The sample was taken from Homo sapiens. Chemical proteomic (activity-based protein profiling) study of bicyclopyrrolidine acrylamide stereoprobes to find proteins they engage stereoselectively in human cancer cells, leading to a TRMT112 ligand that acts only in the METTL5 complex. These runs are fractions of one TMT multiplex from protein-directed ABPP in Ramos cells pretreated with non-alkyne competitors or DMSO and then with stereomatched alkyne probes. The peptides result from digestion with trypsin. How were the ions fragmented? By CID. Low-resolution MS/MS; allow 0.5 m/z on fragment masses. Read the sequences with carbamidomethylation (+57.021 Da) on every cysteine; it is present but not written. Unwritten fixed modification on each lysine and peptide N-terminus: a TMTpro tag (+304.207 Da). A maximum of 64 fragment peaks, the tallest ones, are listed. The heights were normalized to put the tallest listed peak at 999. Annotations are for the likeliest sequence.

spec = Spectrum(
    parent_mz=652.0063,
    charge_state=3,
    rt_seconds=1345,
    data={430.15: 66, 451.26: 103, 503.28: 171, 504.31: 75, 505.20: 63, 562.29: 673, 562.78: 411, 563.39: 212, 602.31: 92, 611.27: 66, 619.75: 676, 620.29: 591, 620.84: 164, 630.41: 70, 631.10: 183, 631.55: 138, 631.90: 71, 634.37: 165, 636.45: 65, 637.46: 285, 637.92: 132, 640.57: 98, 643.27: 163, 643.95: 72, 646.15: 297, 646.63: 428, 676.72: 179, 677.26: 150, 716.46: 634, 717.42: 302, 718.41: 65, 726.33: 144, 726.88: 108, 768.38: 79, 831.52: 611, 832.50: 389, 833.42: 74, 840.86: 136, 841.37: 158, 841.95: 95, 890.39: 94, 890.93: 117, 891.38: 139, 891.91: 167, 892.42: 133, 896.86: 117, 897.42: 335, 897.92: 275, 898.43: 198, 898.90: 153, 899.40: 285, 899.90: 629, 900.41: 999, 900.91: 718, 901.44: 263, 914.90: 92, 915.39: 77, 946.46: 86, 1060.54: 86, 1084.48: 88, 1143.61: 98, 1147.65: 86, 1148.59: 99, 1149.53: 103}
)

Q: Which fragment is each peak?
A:
- 619.75: b8++
- 562.29: b7++
- 716.46: y6
- 831.52: y7
- 832.50: y7 M+1
- 717.42: y6 M+1
- 646.15: p-H2O+++
- 503.28: y4
- 841.37: b12++
- 677.26: b9++
- 726.33: b10++
- 890.93: b13++
- 602.31: y5
- 946.46: y8
- 1060.54: y9
- 504.31: y4 M+1

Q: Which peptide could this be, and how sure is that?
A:
- RFNTANDDNVTQVR (99%)